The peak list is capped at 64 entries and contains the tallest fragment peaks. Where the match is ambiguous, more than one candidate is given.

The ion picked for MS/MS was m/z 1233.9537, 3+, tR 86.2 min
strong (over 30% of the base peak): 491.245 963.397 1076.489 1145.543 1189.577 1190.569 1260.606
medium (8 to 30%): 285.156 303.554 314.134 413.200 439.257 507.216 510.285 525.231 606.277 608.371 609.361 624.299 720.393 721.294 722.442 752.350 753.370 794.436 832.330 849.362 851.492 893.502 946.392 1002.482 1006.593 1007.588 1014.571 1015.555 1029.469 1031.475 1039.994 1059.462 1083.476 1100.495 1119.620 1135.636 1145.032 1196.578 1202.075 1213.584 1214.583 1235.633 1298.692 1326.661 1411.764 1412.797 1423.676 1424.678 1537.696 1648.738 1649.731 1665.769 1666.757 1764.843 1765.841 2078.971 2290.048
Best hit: GVQPLLDAVLEYLPNPSEVQNYAILNQDDSQEK
Est. probability: 99%
Mods: none
Chemical formula: C163H255N41O57
Calculated mass: 3698.8316 Da
Error: +2.1 ppm
Explained intensity: 61%
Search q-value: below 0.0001
Protein: Elongation factor G, mitochondrial (GFM1, A0AAA9TGR1)
Precursor neutral mass: 3698.839 Da
Order not fixed by the main ion series: G1-Q3, P4-L6, D7-A8, P14-E18, S30-K33
Fragment assignments: {"1076.489": "y9+", "963.397": "y8+", "1260.606": "y11+", "491.245": "y4+", "1189.577": "y10+", "439.257": "internal PLLD", "1537.696": "y13+", "1298.692": "b12+", "849.362": "y7+", "893.502": "b9+", "609.361": "internal PLLDAV", "1424.678": "y12+ 13C", "1145.032": "y20++", "1423.676": "y12+", "525.231": "internal PNPSE", "606.277": "y5+", "624.299": "internal PNPSEV", "721.294": "y6+", "1135.636": "b11+", "794.436": "b8+", "1765.841": "y15+ 13C", "1649.731": "y14-NH3+ 13C", "1411.764": "b13+", "314.134": "internal PSE", "1007.588": "b10+ 13C", "285.156": "b3+", "1006.593": "b10+", "832.330": "y7-NH3+", "1665.769": "y14+", "1648.738": "y14-NH3+", "1764.843": "y15+", "608.371": "b6+", "413.200": "internal PSEV", "1059.462": "y9-NH3+", "946.392": "y8-NH3+"}

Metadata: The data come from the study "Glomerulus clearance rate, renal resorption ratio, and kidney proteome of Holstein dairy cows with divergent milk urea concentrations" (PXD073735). The sample derives from Bos taurus. Recorded for this sample: strain: German Holstein; material: kidney cortex and medulla; medium: total mixed ration, 15% crude protein. Proteolysis: trypsin. Acquired on Q Exactive HF.